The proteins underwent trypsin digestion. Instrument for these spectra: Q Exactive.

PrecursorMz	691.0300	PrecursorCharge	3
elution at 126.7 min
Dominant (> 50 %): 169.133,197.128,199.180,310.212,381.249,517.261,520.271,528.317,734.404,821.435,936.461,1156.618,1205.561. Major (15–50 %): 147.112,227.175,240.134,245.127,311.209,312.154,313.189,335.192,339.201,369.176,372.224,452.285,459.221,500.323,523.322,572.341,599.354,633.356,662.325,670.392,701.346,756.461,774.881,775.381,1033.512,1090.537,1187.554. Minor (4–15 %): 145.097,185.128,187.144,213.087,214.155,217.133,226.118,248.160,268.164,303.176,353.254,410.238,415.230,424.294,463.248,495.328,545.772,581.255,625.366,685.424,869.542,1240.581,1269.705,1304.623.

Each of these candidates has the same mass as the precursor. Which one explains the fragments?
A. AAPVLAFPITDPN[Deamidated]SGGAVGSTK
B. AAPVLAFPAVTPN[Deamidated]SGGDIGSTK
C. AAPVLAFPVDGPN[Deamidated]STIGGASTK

C

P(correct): 99%
Annotation: y1 at 147.112, internal-PV-CO at 169.133, internal-LA at 185.128, internal-PV at 197.128, internal-PN[Deamidated] at 213.087, internal-FP-CO at 217.133, b3 at 240.134, internal-FP at 245.127, y2 at 248.160, internal-APV at 268.164, internal-PVL at 310.212, a4 at 311.209, internal-PVD at 312.154, y3 at 335.192, b4 at 339.201, internal-PVDG at 369.176, internal-APVL at 381.249, internal-AFPV at 415.230, a5 at 424.294, b5 at 452.285, internal-FPVD at 459.221, y5 at 463.248, a6 at 495.328, y11^2+ at 517.261, y6 at 520.271, b6 at 523.322, internal-PVLAF at 528.317, y12^2+ at 545.772, internal-PVDGPN[Deamidated] at 581.255, internal-PVLAFP at 625.366, y7 at 633.356, b7 at 670.392, y15^2+ at 701.346, y8 at 734.404, y16^2+ at 774.881, y16^2+ isotope at 775.381, y9 at 821.435, y10 at 936.461, y11 at 1033.512, y12 at 1090.537, y13-H2O at 1187.554, y13 at 1205.561, y14 at 1304.623